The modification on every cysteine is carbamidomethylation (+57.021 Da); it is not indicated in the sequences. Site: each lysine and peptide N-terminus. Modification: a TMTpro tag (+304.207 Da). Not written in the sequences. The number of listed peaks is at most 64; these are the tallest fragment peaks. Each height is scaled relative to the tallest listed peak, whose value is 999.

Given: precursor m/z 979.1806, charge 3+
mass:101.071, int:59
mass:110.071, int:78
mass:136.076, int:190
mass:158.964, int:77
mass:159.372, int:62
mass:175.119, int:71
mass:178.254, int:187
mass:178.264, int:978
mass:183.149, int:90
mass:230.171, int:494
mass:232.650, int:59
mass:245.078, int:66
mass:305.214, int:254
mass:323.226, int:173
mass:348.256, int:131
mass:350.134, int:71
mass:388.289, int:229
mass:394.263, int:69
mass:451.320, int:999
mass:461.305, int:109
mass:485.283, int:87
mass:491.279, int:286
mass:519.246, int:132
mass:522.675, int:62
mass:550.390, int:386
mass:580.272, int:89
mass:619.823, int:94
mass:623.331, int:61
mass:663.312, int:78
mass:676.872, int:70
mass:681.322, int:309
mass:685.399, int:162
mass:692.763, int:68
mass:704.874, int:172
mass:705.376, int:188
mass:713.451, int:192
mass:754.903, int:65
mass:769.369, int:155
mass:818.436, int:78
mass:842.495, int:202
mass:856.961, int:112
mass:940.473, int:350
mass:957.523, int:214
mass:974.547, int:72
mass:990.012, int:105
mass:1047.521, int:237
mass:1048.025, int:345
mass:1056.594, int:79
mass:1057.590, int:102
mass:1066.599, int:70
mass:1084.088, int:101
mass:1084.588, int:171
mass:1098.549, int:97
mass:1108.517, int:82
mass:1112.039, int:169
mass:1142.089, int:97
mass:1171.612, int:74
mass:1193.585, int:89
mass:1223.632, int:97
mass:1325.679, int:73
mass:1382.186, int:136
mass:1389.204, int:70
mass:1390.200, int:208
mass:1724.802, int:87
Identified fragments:
451.320,y1 +K
550.390,y2 +V
713.451,y3 +Y
842.495,y4 +E
957.523,y5 +D
1056.594,y6 +V
1171.612,y7 +D
1084.088,y16 2+
491.279,b2 +AD
769.369,b4 +YD
619.823,b8 2+
704.874,b10 2+ +LG
818.436,b12 2+ +VQ
940.473,b14 2+ +ED
990.012,b15 2+ +V
1047.521,b16 2+ +D
1112.039,b17 2+ +E
1193.585,b18 2+ +Y
519.246,b6-NH3 2+
1108.517,b7-NH3
348.256,a1
245.078,ED internal
101.071,imm Q
136.076,imm Y
305.214,tag ion
705.376,b10 2+ iso1
1048.025,b16 2+ iso1
1057.590,y6 iso1
1084.588,y16 2+ iso1
Candidates, best first: {"ADYDREALLGVQEDVDEYVK": 0.99}
Modified residues: only the fixed ones
Elemental formula: C117[13C]14H205N27[15N]4O44
Calculated monoisotopic mass: 2934.5108 Da
Error: +3.1 ppm
Matched intensity: 54%
Backbone bonds with an ion: 12 of 19
Organism: Mus musculus
Residues the ladder does not order: A1-D2, Y3-D4, R5-L8, L9-G10, V11-Q12

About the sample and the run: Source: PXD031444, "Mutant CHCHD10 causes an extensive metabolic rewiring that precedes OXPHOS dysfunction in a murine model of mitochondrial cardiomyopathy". Organism(s): Mus musculus. The proteins had been digested by trypsin. Setup: Orbitrap Fusion Lumos, HCD.